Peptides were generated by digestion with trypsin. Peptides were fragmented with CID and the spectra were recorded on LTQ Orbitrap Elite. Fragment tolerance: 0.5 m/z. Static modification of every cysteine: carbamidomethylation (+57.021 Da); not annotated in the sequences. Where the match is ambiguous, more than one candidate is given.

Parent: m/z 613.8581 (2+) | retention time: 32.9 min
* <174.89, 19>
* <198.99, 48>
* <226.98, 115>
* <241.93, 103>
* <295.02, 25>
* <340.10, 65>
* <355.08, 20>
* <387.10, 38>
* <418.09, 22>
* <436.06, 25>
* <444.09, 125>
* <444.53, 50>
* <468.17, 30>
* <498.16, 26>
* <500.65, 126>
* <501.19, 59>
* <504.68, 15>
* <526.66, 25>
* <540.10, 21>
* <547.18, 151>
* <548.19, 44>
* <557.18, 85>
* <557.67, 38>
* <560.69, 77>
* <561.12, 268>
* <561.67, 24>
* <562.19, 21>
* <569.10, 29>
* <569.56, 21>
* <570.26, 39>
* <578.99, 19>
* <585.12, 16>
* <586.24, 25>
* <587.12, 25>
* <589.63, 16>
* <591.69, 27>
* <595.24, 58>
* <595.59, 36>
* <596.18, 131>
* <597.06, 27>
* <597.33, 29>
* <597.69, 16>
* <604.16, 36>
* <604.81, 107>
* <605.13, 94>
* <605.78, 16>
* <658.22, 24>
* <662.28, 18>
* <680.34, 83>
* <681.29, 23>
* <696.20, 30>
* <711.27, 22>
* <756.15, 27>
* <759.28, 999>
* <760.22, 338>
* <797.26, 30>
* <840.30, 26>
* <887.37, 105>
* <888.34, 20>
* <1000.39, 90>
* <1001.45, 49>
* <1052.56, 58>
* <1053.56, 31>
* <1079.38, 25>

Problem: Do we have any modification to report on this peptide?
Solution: The answer is no.

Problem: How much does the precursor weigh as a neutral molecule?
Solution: 1225.702 Da. Working: subtract the proton mass 1.00728 from the m/z, then multiply by 2.

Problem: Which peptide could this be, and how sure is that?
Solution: {"ILLKPDGTVDR": "99%"}

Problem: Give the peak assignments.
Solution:
547.18	y5
759.28	y7 +PD
887.37	y8 +K
444.09	y8++
1000.39	y9 +L
500.65	y9++
557.18	y10++ +L
226.98	b2 +IL
340.10	b3 +L
468.17	b4 +K
680.34	b6 +PD
1052.56	b10
604.81	precursor-H2O++
548.19	y5 iso1
681.29	b6 iso1
760.22	y7 iso1
888.34	y8 iso1
1001.45	y9 iso1
1053.56	b10 iso1

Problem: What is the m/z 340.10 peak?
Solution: Peak m/z 340.10 -> b3: the first 3 residues (ILL), charge 1+.

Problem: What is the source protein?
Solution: Ribonuclease R (rnr, A0A179BXD1, Rhizobium leguminosarum), residues 472 to 482; the same sequence is also encoded elsewhere (other genes: 1).